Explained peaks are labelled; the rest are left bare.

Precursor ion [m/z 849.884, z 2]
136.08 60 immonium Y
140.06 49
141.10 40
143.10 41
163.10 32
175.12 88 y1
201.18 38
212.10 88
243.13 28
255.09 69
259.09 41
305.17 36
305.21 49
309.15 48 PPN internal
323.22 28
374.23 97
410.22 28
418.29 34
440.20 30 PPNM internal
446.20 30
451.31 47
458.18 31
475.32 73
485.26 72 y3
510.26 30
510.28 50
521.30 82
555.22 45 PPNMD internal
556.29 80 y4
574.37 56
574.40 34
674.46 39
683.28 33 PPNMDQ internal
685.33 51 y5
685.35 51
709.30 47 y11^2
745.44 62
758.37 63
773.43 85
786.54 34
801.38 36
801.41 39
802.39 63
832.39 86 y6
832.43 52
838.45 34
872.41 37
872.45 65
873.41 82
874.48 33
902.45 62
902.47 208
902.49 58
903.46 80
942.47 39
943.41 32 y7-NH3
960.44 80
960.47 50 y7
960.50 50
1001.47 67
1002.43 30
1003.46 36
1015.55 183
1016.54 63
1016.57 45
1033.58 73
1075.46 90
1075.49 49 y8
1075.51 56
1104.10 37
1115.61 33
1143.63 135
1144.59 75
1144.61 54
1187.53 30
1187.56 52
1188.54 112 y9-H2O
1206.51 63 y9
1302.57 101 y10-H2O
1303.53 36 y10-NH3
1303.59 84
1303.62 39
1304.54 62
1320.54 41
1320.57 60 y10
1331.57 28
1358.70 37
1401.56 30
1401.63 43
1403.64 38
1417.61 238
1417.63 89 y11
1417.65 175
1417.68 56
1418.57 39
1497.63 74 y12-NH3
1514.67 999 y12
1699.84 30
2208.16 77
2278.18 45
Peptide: [+42.0106]-AAPPNMDQFEAYFR (confidence 99%)
Elemental formula: C77H107N19O23S
Intensity explained: 33%
Bond coverage: 11 of 13
Precursor neutral mass: 1697.753 Da
Residues whose order the peaks leave open: A1-A2, Y12-F13

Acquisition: Sample from Arachis hypogaea. Sample conditions: run type: fraction series; material: shell; extract: high-pH reversed-phase peptide fraction; itraq channels: mixed treatment conditions. Digestion: trypsin. Mass spectrometer used: TripleTOF 5600.